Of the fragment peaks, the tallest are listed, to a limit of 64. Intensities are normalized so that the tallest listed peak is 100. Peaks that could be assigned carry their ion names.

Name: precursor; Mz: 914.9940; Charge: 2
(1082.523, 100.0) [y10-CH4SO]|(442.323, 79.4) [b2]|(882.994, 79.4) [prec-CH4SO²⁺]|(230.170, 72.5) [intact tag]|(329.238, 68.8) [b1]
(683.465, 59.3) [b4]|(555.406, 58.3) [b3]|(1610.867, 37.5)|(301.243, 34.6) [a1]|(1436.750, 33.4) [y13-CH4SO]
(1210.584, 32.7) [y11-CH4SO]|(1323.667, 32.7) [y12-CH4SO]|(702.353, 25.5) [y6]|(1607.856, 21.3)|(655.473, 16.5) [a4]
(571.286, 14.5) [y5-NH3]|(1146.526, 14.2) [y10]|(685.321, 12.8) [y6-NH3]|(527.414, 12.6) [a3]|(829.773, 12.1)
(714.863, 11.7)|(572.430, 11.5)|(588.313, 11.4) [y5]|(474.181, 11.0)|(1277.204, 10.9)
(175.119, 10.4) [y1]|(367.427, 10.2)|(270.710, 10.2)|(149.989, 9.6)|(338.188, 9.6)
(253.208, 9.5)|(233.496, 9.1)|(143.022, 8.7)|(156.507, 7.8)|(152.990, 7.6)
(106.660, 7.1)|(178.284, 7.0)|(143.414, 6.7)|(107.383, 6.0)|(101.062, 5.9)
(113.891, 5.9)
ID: (+229.16)-VLLQPAM(+15.99)ENPSQTR
Estimated confidence: near certain
Close rivals: -
Molecular formula: C75[13C]4H134N21[15N]O25S
Theoretical neutral mass: 1827.9716 Da
Matched intensity: 76%
Cleavages seen: 7 of 13
Precursor neutral mass: 1827.973 Da
Stretches of unproven order: P5-E8, P10-T13

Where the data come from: Organism: Canis lupus familiaris. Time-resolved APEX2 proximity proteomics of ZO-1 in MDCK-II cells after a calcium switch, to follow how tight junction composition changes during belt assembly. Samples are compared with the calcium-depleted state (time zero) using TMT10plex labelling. Experimental condition: strain: MDCK-II. enzyme=trypsin. Acquired on Orbitrap Fusion Lumos.